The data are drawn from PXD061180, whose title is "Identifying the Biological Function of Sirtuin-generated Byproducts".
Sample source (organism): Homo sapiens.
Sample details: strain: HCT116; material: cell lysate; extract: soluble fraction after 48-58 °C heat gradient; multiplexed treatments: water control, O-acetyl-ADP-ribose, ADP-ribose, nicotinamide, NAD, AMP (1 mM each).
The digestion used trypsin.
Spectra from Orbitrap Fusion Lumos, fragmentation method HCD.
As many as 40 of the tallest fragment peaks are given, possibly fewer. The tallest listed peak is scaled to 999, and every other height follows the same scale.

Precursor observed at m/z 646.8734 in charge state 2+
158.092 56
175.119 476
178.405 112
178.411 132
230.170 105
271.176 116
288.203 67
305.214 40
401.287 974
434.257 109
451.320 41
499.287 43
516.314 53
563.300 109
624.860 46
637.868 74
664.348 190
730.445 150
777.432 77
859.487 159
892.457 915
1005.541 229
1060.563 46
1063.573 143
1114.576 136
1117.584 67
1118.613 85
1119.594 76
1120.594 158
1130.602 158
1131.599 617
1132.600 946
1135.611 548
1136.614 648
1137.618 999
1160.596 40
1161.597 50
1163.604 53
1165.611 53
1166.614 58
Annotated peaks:
ion	m/z
y1-NH3	158.092
y1	175.119
y2-NH3	271.176
y2	288.203
whole tag	305.214
y3	401.287
b1	434.257
y4-NH3	499.287
y4	516.314
b2	563.300
prec-H2O++	637.868
b3	664.348
y6	730.445
b4	777.432
y7	859.487
b5	892.457
b6	1005.541
Peptide call: (tmtpro)-EETIDILR [high]
Mods: a TMTpro tag on the N-terminus | Theoretical neutral mass: 1291.7308 Da | Bonds covered: 7 of 7 | From protein: Protein CIP2A (CIP2A, Q8TCG1) | Residues: 826-833 | Organism: Homo sapiens | Measured neutral mass: 1291.732 Da | Order not shown by the fragments: none